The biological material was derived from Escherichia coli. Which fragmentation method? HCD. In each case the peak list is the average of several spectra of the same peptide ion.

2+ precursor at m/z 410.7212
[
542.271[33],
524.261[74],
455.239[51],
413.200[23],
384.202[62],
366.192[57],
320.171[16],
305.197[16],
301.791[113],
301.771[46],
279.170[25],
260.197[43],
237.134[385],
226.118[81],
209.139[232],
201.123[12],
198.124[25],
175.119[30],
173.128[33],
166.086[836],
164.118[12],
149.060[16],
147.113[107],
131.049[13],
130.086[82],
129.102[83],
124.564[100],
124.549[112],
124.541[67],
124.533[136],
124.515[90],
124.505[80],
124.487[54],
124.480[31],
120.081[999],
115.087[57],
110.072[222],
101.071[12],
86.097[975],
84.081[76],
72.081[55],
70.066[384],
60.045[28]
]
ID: HVFASLF
Match probability: 99%
Theoretical neutral mass: 819.4279 Da; Explained intensity: 67%; From protein: Phosphoenolpyruvate synthase (ppsA, P23538); Residues: 162-168; Species: Escherichia coli
Fragment annotation: S immonium (60.045), V immonium (72.081), L/I immonium (86.097), H immonium (110.072), F immonium (120.081), y1 (166.086), int. SL-28 (173.128), int. SL (201.123), a2 (209.139), b2 (237.134), y2 (279.170), b3 (384.202), b4 (455.239), b5-18 (524.261), b5 (542.271)